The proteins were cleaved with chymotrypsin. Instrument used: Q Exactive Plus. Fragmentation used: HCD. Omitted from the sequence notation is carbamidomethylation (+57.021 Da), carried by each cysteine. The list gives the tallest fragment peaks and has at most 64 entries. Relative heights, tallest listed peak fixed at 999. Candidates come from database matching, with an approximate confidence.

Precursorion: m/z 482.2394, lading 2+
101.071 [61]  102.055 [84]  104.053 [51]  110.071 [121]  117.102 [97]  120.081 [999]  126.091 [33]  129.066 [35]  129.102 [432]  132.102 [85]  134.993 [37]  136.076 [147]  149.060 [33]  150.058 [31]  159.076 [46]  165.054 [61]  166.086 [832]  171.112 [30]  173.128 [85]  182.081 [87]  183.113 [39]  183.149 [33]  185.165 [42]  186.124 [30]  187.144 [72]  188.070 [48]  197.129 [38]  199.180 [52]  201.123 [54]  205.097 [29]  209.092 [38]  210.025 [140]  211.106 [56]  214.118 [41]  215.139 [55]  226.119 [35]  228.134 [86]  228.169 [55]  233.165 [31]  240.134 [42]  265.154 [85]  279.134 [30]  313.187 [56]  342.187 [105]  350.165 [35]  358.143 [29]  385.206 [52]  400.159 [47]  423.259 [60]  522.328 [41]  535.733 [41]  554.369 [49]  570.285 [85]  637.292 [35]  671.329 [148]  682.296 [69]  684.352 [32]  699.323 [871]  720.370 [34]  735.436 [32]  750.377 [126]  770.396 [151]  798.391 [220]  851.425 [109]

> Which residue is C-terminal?
That is phenylalanine (F).

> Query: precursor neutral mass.
The neutral mass is 962.464 Da, from (m/z − 1.00728) × 2.

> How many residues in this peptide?
8 residues.

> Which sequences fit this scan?
NARPMEVF (good, 95%)

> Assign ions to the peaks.
102.055 -> imm E, 104.053 -> imm M, 120.081 -> imm F, 166.086 -> y1+, 265.154 -> y2+, 342.187 -> b3+, 350.165 -> b6++, 358.143 -> PME internal, 570.285 -> b5+, 671.329 -> a6+, 682.296 -> b6-NH3+, 699.323 -> b6+, 770.396 -> a7+, 798.391 -> b7+